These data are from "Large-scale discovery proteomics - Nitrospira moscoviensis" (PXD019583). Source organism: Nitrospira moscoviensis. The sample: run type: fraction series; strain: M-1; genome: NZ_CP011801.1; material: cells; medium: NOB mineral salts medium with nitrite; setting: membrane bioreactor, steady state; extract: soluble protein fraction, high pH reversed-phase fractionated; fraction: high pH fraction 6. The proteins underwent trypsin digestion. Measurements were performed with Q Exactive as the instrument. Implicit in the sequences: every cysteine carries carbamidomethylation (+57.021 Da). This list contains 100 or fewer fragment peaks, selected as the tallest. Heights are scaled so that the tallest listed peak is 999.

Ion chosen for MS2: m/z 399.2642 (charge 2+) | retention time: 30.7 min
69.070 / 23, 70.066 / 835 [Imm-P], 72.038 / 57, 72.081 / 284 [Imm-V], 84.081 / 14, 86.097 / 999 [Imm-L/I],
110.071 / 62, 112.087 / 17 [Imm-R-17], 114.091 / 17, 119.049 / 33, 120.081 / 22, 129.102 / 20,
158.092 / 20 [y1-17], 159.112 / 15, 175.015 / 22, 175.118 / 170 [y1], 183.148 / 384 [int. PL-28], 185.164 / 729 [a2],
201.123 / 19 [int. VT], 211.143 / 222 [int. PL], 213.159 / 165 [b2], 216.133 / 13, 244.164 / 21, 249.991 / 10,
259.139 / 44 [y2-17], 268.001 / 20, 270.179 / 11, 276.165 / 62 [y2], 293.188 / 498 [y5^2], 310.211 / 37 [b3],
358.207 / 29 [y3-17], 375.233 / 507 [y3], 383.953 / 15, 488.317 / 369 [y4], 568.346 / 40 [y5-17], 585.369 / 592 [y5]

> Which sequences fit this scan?
IVPLVTR, probability 0.98

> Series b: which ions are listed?
b2 and b3.

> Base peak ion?
Assignment for m/z 86.097: Imm-L/I, i.e. the immonium ion of leucine or isoleucine.

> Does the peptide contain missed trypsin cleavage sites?
None were missed.